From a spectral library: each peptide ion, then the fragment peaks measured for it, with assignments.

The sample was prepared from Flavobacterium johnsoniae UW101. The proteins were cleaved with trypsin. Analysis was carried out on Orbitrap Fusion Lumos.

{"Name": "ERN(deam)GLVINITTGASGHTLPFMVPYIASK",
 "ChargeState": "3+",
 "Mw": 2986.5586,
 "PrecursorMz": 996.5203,
 "data": [[167.092, 7], [216.133, 9, "y2-H2O+"], [228.133, 7, "int IN"], [233.127, 24, "int PY-CO"], [234.144, 24, "y2+"], [245.128, 18, "int PF"], [261.122, 39, "int PY"], [269.123, 10, "b2-NH3+"], [286.150, 22, "b2+"], [304.160, 28], [305.181, 33, "y3+"], [329.191, 8], [374.206, 26, "int PYI"], [376.167, 30, "int PFM"], [401.176, 75, "b3+"], [418.264, 17, "y4+"], [445.242, 18, "int PYIA"], [447.240, 9], [475.235, 15, "int PFMV"], [532.272, 9, "int PYIAS"], [572.286, 7, "int PFMVP"], [642.356, 8, "a6+"], [660.367, 10, "y6-H2O+"], [670.348, 19, "b6+"], [678.378, 100, "y6+"], [777.445, 12, "y7+"], [783.430, 21, "b7+"], [797.416, 22], [811.413, 22, "b16++"], [830.919, 6], [838.930, 8], [839.928, 20], [844.422, 7], [847.940, 10], [852.932, 42, "b17-H2O++"], [861.936, 27, "b17++"], [887.457, 6], [895.472, 11], [897.473, 35, "b8+"], [908.482, 7, "y8+"], [909.472, 36, "b18-H2O++"], [918.478, 24, "b18++"], [966.998, 6, "b19++"], [982.561, 16, "a9+"], [1010.555, 17, "b9+"], [1026.542, 8], [1031.533, 7, "b20-H2O++"], [1032.029, 11, "b20-NH3++"], [1040.539, 22, "b20++"], [1097.047, 9, "b21-H2O++"], [1106.059, 7, "b21++"], [1106.559, 16, "b21++ isotope"], [1111.603, 12, "b10+"], [1152.603, 36, "y10+"], [1155.591, 12, "b22++"], [1265.686, 9, "y11+"], [1269.660, 7, "b12+"], [1312.713, 11, "a13+"], [1322.701, 8, "b13-H2O+"], [1340.706, 15, "b13+"], [1427.735, 12, "b14+"], [1456.763, 12, "a15+"], [1466.745, 7, "b15-H2O+"], [1484.756, 42, "b15+"]]}
Match probability: 0.95

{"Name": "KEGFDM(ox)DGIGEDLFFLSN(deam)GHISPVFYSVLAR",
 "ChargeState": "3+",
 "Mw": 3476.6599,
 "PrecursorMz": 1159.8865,
 "data": [[161.536, 4], [175.118, 6, "y1+"], [195.087, 11, "int GH"], [203.631, 4], [212.319, 4], [219.818, 4], [231.473, 4], [233.164, 5], [240.820, 4], [263.071, 5], [291.656, 4], [302.097, 5, "int GED"], [308.170, 8, "int GHI"], [310.113, 6, "int N(deam)GH"], [359.239, 4, "y3+"], [369.150, 10], [395.202, 7, "int GHIS"], [397.145, 9, "int SN(deam)GH"], [415.180, 5, "int IGED"], [482.236, 9], [510.228, 8], [545.338, 8, "y5+"], [597.267, 5], [617.217, 5], [656.262, 5], [708.401, 8, "y6+"], [723.393, 5, "y13++"], [775.328, 5], [780.907, 6, "y14++"], [839.316, 6, "b7+"], [855.471, 13, "y7+"], [945.423, 6, "b9-CH4SO+"], [955.007, 7], [1009.429, 8, "b9+"], [1030.926, 5], [1051.587, 58, "y9+"], [1097.868, 5], [1108.608, 6], [1120.609, 6, "y10-H2O+"], [1138.620, 100, "y10+"], [1246.517, 6, "b12-CH4SO+"], [1251.700, 35, "y11+"], [1310.512, 11, "b12+"], [1360.600, 5], [1388.766, 7, "y12+"], [1445.780, 24, "y13+"], [1520.105, 5], [1560.805, 16, "y14+"], [1647.840, 18, "y15+"], [1716.777, 7], [1760.924, 6, "y16+"]]}
Match probability: 0.99